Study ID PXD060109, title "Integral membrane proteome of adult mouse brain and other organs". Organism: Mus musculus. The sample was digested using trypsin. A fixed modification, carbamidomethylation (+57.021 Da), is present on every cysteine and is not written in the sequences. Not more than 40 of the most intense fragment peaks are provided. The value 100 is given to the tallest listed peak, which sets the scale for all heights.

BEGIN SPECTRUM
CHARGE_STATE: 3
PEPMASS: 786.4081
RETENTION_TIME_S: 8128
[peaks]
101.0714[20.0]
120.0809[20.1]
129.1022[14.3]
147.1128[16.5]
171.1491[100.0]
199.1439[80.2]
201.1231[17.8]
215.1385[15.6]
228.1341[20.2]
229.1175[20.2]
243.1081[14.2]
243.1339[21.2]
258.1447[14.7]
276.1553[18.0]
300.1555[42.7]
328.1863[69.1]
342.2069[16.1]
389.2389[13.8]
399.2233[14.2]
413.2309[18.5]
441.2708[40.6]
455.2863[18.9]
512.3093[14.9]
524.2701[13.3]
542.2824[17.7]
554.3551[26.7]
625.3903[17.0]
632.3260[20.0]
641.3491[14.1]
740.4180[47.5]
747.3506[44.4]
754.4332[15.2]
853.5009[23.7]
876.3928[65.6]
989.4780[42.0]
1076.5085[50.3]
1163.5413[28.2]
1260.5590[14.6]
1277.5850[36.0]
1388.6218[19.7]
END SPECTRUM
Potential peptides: {"VVELLADIVQNSSLEDS[Formyl]QIEK": "90%"}
Theoretical neutral mass: 2356.2010 Da | Error: +0.6 ppm | Share of listed intensity explained: 89% | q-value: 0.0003 | From protein: Cytochrome b-c1 complex subunit 1, mitochondrial (Uqcrc1, Q9CZ13) | Residues: 143-163 | Neutral mass: 2356.202 Da | Residues the ladder does not order: V9-Q10, S17-Q18
Peak labels:
- imm. Q, 101.07
- y1-H2O, 129.10
- y1, 147.11
- a2, 171.15
- b2, 199.14
- internal SL, 201.12
- internal EL-CO, 215.14
- internal VQ, 228.13
- internal VE, 229.12
- internal QN, 243.11
- internal EL, 243.13
- y2-H2O, 258.14
- y2, 276.16
- internal LAD, 300.16
- b3, 328.19
- y3, 389.24
- internal ADIV, 399.22
- b4, 441.27
- internal VELL, 455.29
- b5, 554.36
- b6, 625.39
- y5, 632.33
- b7, 740.42
- y6, 747.35
- b8, 853.50
- y7, 876.39
- y8, 989.48
- y9, 1076.51
- y10, 1163.54
- y11-NH3, 1260.56
- y11, 1277.59
- y12-NH3, 1388.62